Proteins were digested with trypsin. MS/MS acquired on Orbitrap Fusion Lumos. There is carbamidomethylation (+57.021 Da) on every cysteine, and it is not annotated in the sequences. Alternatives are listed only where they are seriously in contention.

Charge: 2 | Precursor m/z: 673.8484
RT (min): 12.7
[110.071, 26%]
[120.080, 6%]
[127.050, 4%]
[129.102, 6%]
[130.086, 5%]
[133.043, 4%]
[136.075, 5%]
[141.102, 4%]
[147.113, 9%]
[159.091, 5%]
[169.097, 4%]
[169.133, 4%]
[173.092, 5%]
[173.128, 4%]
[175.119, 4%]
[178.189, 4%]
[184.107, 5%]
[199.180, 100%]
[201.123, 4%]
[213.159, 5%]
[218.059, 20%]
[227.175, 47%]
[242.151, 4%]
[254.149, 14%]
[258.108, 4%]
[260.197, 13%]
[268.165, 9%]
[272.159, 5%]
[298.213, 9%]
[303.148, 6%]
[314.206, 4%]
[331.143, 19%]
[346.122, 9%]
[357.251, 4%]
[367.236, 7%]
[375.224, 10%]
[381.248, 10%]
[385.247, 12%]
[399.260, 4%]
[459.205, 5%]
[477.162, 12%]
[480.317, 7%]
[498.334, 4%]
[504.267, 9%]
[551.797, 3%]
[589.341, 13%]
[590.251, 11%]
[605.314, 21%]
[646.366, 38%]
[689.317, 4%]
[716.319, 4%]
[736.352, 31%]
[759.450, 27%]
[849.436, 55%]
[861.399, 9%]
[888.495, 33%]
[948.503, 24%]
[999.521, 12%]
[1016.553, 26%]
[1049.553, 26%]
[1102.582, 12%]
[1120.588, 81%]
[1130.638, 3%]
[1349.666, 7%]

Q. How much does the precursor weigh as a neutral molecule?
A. 1345.682 Da, i.e. (m/z − 1.00728) × 2.

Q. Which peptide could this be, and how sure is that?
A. CGLQELGPGLFR
Assignment confidence: firm, 99%
Runners-up: none close

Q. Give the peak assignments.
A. F immonium = 120.080; a1 = 133.043; y1 = 175.119; b2 = 218.059; LGP internal = 268.165; a3 = 303.148; b3 = 331.143; b4 = 459.205; y5 = 589.341; y6 = 646.366; y7 = 759.450; y8 = 888.495; y9-NH3 = 999.521; y9 = 1016.553

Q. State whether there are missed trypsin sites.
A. No missed sites.

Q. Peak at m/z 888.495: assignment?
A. m/z 888.495 represents y8, namely the last 8 residues (ELGPGLFR), charge 1+.

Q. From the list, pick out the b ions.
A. b2, b3 and b4.